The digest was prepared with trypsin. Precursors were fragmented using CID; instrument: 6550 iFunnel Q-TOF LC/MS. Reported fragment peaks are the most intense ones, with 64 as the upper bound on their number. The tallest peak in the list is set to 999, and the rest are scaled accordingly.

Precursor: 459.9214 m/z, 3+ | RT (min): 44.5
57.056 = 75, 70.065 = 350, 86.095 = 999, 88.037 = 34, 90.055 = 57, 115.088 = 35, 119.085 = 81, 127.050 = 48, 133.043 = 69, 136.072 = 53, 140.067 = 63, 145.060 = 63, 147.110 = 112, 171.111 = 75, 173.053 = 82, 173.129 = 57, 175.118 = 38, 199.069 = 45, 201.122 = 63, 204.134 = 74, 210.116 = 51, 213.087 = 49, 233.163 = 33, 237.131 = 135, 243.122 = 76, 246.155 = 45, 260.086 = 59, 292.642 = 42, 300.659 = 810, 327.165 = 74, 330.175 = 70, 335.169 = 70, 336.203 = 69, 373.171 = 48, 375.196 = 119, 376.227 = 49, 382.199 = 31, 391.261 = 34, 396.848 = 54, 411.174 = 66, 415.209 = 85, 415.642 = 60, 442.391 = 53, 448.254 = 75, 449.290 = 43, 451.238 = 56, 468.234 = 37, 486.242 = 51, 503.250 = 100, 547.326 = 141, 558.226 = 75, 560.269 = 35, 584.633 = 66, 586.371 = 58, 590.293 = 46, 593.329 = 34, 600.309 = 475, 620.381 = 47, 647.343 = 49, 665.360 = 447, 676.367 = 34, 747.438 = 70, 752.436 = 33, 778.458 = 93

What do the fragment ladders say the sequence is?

Converting the precursor at m/z 459.9214 (3+) to neutral mass gives 1376.742 Da.

The y series goes from the C-terminus, and its starting value is water plus a proton (19.018):
y1 175.118: +156.100 = R
y2 246.155: +71.037 = A
y3 375.196: +129.041 = E
y4 503.250: +128.054 = Q
y5 600.309: +97.059 = P
Intact peptide (MH+) less the final y ion: 777.44 = a gap, left open

b series, N-terminal end first, starting from the mass of a proton (1.007):
b2 237.131: +236.124 = a gap consistent with H + V
b3 336.203: +99.072 = V
b4 449.290: +113.087 = L/I
b6 665.360: +216.070 = a gap consistent with D + T, or E + S
b7 778.458: +113.098 = L/I

What the steps support is {236.124}VL{216.070}LPQEAR; they leave the rest open. L = Leu or Ile.

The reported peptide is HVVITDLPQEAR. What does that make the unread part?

- HV: calculated 236.127, observed 236.124
- TD: calculated 216.075, observed 216.070
Whole peptide: calculated 1376.741 Da, measured 1376.742.

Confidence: 0.99
Peak assignments:
175.118	y1
246.155	y2
375.196	y3
503.250	y4
600.309	y5
300.659	y5++
237.131	b2
336.203	b3
449.290	b4
665.360	b6
778.458	b7
647.343	b6-H2O
70.065	immonium P
86.095	immonium L/I
Likely co-fragmented peptide: GDSIVLMGK (2+), giving y2 204.134, b3 260.086, b4 373.171, y5 547.326, y7 747.438